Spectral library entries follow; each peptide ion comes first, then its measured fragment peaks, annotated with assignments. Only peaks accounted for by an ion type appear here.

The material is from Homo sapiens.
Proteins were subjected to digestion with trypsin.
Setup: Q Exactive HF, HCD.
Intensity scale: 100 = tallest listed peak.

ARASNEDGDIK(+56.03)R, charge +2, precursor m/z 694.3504
1213.586 [17] "b11"
1185.594 [10] "a11"
1160.556 [28] "y10"
1089.527 [14] "y9"
1029.463 [18] "b10"
1002.486 [10] "y8"
916.378 [100] "b9"
898.369 [4] "b9-18"
888.451 [6] "y7"
759.398 [19] "y6"
744.329 [69] "b7"
685.844 [27] "prec-17^2"
685.350 [23] "prec-18^2"
650.325 [10] "y11-17^2"
644.374 [71] "y5"
629.307 [10] "b6"
601.311 [3] "a6"
570.324 [3] "y4-17"
569.345 [3] "y4-18"
500.264 [4] "b5"
472.325 [83] "y3"
455.298 [4] "y3-17"
359.241 [6] "y2"
342.216 [16] "y2-17"
298.213 [4] "internal IK(+56.03)"
282.156 [7] "b3-17"
228.146 [15] "b2"
211.119 [30] "b2-17"
175.120 [64] "y1"
158.093 [9] "y1-17"
112.088 [6] "Imm-R-17"
P(correct): 90%

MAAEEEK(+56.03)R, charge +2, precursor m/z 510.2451
888.445 [56] "y7"
817.407 [100] "y6"
728.365 [8] "y5-18"
617.330 [44] "y4"
501.241 [22] "prec-18^2"
488.284 [15] "y3"
364.681 [5] "y5-18^2"
359.242 [17] "y2"
314.172 [5] "internal EK(+56.03)"
296.161 [7] "internal EK(+56.03)-18"
274.123 [20] "b3"
272.126 [4] "internal AAE"
203.086 [57] "b2"
201.088 [15] "internal AE"
175.119 [34] "y1"
175.091 [81] "a2"
173.093 [11] "internal AE-28"
157.109 [6] "y1-18"
143.082 [14] "internal AA"
115.088 [15] "internal AA-28"
112.087 [6] "Imm-R-17"
104.054 [71] "Imm-M"
102.056 [6] "Imm-E"
84.045 [4] "Imm-E-18"
P(correct): 90%

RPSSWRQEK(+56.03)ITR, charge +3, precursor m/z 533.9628
830.485 [17] "y6"
753.391 [7] "b6-17"
722.391 [100] "y11^2"
713.887 [20] "y11-17^2"
713.385 [16] "b11^2"
704.876 [7] "b11-17^2"
702.407 [14] "y5"
673.860 [8] "y10^2"
662.864 [12] "b10^2"
614.306 [7] "b5"
606.317 [15] "b9^2"
573.375 [18] "y4"
528.290 [88] "prec-17^3"
527.960 [26] "prec-18^3"
428.225 [8] "b4"
389.250 [10] "y3"
385.708 [14] "b6^2"
276.167 [12] "y2"
215.139 [6] "internal IT"
175.119 [52] "y1"
159.092 [10] "Imm-W"
158.093 [12] "y1-17"
157.109 [24] "y1-18"
112.087 [10] "Imm-R-17"
P(correct): 90%

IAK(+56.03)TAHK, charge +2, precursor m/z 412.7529
711.417 [17] "y6"
693.405 [2] "y6-18"
640.378 [17] "y5"
622.370 [3] "y5-18"
494.273 [2] "internal K(+56.03)TAH"
456.257 [12] "y4"
438.247 [2] "y4-18"
369.251 [4] "b3"
356.211 [12] "y6^2"
355.209 [5] "y3"
347.206 [2] "y6-18^2"
320.694 [6] "y5^2"
311.690 [2] "y5-18^2"
310.152 [3] "internal TAH"
284.172 [10] "y2"
266.161 [5] "y2-18"
256.166 [2] "internal AK(+56.03)"
209.104 [3] "internal AH"
185.129 [12] "b2"
157.134 [23] "a2"
147.113 [8] "y1"
130.087 [4] "y1-17"
129.103 [8] "y1-18"
110.072 [4] "Imm-H"
101.108 [1] "Imm-K"
86.097 [100] "Imm-L/I"
84.082 [15] "Imm-K-17"
P(correct): 90%